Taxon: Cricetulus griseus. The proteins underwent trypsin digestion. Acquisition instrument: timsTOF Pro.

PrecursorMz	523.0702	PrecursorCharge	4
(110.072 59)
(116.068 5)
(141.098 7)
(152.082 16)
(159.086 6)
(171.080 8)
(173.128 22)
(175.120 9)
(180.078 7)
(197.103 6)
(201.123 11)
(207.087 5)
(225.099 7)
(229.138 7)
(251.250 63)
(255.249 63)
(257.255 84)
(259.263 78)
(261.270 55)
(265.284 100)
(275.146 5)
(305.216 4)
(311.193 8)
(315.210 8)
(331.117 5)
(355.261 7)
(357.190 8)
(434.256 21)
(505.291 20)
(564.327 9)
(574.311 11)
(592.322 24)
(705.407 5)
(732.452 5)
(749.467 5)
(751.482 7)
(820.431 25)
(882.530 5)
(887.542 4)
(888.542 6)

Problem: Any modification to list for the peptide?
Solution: Yes (a TMTpro tag on the N-terminus and a TMTpro tag on K12).

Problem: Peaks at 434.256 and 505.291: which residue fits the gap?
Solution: Gap 71.035: alanine (A), residue mass 71.037.

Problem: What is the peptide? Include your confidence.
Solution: [+304.2071]-EASIDILHSIVK[+304.2071]R (very high, 99%)

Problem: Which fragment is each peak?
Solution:
mz,ion
110.072,imm(H)
820.431,b5
592.322,b3
434.256,b1
505.291,b2
574.311,b3-H2O
175.120,y1
564.327,a3
705.407,b4
749.467,y10 2+

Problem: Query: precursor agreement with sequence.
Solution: The error is -1.7 ppm, given a calculated m/z of 523.0711.

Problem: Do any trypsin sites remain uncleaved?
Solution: Total missed: 1 (after K12).

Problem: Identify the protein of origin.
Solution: 26S proteasome non-ATPase regulatory subunit 11 (Psmd11, A0A8C2M5J1), residues 21 to 33.

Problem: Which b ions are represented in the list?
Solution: b1, b2, b3, b4 and b5.